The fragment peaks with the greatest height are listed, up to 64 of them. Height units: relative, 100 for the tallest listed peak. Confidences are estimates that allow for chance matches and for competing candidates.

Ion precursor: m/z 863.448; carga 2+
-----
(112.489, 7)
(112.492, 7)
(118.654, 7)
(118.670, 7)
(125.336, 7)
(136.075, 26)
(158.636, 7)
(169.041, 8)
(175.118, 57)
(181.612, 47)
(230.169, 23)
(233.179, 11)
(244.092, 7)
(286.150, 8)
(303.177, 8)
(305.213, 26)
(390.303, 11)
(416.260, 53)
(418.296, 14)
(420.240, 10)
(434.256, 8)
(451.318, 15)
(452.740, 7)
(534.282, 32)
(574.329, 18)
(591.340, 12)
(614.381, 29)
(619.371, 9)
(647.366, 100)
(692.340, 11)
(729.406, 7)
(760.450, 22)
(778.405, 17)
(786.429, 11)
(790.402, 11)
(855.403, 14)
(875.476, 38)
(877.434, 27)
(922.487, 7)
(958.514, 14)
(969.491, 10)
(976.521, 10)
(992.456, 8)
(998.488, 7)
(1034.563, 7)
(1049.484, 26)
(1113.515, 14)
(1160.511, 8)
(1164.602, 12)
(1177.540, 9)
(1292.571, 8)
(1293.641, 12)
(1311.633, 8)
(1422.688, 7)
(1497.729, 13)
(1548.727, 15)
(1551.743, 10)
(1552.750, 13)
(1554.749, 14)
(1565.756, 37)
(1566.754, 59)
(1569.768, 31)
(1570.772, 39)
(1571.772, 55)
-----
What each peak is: 136.075 (imm(Y)); 175.118 (y(1)); 286.150 (y(2)-NH3); 303.177 (y(2)); 305.213 (intact tag); 416.260 (y(3)); 434.256 (b(1)); 692.340 (b(3)); 855.403 (b(4)); 1034.563 (y(8))
Proposed peptide: [TMTpro]-EEEYLQVDLQR (almost certain)
Mods: a TMTpro tag on the N-terminus
Formula: C69[13C]7H121N17[15N]2O26
Theoretical neutral mass: 1724.8906 Da
Matched intensity: 18%
Cleavages seen: 6 of 10
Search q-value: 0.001
From protein: Epithelial discoidin domain-containing receptor 1 (DDR1, Q08345)
Residues the ladder does not order: L5-D8
Probable second peptide in the scan: [TMTpro]-DNLLDTYSADQGDSSEGGTLAR, 3+, precursor 863.74. Ions: 534.282 (b(2)); 574.329 (y(6)); 647.366 (b(3)); 760.450 (b(4)); 790.402 (y(8)); 875.476 (b(5)); 877.434 (y(9)); 976.521 (b(6)); 992.456 (y(10)); 1049.484 (y(11)); 1177.540 (y(12)); 1292.571 (y(13))

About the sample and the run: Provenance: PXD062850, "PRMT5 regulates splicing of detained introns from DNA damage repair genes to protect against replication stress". The biological source of the sample is Homo sapiens. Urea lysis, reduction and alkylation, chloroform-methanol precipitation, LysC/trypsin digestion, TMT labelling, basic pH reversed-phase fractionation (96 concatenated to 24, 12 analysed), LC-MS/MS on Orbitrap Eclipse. Experimental condition: material: Merkel cell carcinoma cells. Proteins were cut into peptides with trypsin. The instrument in this experiment was Orbitrap Eclipse; ions were fragmented by HCD.